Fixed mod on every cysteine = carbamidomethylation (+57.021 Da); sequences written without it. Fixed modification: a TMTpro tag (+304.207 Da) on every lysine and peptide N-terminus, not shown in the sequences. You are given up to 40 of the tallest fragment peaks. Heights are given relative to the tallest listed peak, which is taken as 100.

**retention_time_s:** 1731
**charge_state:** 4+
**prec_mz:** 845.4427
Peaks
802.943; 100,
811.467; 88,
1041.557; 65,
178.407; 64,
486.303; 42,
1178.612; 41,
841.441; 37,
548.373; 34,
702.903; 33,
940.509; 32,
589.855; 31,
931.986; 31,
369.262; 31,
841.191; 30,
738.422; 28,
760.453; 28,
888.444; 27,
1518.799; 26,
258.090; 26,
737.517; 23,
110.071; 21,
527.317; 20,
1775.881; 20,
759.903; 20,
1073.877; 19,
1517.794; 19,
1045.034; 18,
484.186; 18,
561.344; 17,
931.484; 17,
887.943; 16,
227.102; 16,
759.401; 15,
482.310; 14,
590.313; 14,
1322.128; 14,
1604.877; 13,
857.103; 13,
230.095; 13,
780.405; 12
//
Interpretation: KPEASGPEAEPCPELHTEPVEPLTR
Estimated probability: 99%
Molecular formula: C135[13C]14H238N34[15N]4O48S
Calculated monoisotopic mass: 3377.7423 Da
Precursor mass error: -0.2 ppm
Matched intensity: 78%
Cleavages seen: 13 of 24
Residues whose order the peaks leave open: P2-E3, A4-S5, P7-E8, P11-C12, P13-L15, P19-E21, P22-R25
Ions assigned:
y4: 486.303
y7: 811.467
y8: 940.509
y9: 1041.557
y10: 1178.612
y13: 1517.794
y13^2: 759.401
y15^2: 887.943
b1: 737.517
b1^2: 369.262
b3^2: 482.310
b5^2: 561.344
b6^2: 589.855
b8^2: 702.903
b9^2: 738.422
b10: 1604.877
b10^2: 802.943
b12^2: 931.484
precursor-NH3^4: 841.191
internal PE: 227.102
internal PC-CO: 230.095
internal PC: 258.090
internal EPCP: 484.186
imm(H): 110.071
y13^2 M+1: 759.903
precursor-NH3^4 M+1: 841.441
y15^2 M+1: 888.444
b12^2 M+1: 931.986
y13 M+1: 1518.799

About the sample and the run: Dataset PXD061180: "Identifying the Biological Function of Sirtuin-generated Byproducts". The origin of the sample is Homo sapiens. Sample conditions: strain: HCT116; material: cell lysate; extract: soluble fraction after 48-58 °C heat gradient; multiplexed treatments: water control, O-acetyl-ADP-ribose, ADP-ribose, nicotinamide, NAD, AMP (1 mM each). Peptides were produced with trypsin as the protease. Spectra were recorded on Orbitrap Fusion Lumos using HCD fragmentation.